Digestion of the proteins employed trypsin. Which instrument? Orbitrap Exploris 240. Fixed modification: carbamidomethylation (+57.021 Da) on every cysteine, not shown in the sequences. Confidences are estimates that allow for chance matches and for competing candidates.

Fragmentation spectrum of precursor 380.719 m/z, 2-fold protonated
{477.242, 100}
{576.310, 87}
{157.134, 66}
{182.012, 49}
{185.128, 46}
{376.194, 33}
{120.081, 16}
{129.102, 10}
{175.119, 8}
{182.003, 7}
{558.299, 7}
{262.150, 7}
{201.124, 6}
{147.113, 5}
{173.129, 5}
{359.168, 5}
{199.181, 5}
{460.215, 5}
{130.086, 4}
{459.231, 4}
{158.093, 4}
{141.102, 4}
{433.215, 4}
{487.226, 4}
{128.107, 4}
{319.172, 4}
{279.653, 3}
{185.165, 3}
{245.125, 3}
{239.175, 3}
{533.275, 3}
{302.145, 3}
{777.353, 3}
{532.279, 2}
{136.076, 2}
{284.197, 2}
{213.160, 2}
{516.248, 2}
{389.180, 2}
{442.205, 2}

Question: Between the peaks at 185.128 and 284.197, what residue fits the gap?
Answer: The separation is 99.069, consistent with valine (V) at residue mass 99.068.

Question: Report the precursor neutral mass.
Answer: Subtract 1.00728 from the m/z and multiply the result by 2: 759.423 Da.

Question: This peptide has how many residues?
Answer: Residues: 8.

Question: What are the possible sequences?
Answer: ALVTGSGR (98%)

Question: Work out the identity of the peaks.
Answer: y1 +R 175.12; y3 +SG 319.17; y4 +G 376.19; y5 +T 477.24; y6 +V 576.31; b2 +AL 185.13; b3 +V 284.20; y1-NH3 158.09; y3-NH3 302.15; y4-NH3 359.17; y5-H2O 459.23; y5-NH3 460.22; y6-H2O 558.30; y6-H2O 2+ 279.65; a2 157.13; internal-VT-CO 173.13; internal-LV-CO 185.17; internal-VT 201.12; internal-LV 213.16

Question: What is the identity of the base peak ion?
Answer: m/z 477.242 is assigned as y5, that is, the last 5 residues (TGSGR), charge 1+.

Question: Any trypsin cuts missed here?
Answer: None present.

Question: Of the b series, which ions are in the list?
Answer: b2 and b3.